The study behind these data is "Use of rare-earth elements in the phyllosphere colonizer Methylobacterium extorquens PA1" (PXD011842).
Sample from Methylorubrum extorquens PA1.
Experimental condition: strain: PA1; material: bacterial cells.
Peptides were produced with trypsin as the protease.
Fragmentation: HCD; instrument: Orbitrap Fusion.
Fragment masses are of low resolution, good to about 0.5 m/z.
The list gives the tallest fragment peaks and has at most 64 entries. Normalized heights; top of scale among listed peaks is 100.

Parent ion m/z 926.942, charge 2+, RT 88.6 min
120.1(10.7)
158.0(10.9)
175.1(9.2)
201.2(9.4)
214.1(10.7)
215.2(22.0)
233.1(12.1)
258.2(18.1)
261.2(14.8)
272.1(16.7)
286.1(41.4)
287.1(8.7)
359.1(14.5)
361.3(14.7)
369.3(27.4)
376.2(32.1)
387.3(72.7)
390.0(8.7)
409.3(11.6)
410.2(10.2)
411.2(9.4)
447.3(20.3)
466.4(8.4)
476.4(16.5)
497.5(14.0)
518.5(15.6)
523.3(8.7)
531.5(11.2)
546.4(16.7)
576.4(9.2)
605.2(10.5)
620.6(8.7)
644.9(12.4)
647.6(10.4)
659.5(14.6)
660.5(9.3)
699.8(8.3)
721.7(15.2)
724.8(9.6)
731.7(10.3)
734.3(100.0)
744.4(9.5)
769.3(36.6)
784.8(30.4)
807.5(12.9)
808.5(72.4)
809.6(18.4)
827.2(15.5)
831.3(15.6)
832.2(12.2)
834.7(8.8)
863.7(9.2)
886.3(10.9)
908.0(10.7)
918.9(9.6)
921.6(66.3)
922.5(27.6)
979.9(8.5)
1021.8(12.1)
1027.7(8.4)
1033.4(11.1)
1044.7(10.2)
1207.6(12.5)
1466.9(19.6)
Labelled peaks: 175.1 (y1), 361.3 (y3), 476.4 (y4), 721.7 (y6), 808.5 (y7), 921.6 (y8), 546.4 (y10++), 1466.9 (y13), 734.3 (y13++), 784.8 (y14++), 286.1 (b3), 387.3 (b4), 647.6 (b6), 369.3 (b4-H2O), 466.4 (b5-H2O), 744.4 (b7-H2O), 1027.7 (b10-H2O), 258.2 (a3), 809.6 (y7 isotope), 922.5 (y8 isotope)
Interpretation: DGITPYDAVISNMDSVR
Conf.: 99%
Alternatives: none close
Modifications: none | Intensity explained: 52% | Backbone bonds with an ion: 10 of 16 | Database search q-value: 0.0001 | Stretches of unproven order: D1-I3, P5-Y6, A8-V9, N12-M13, S15-V16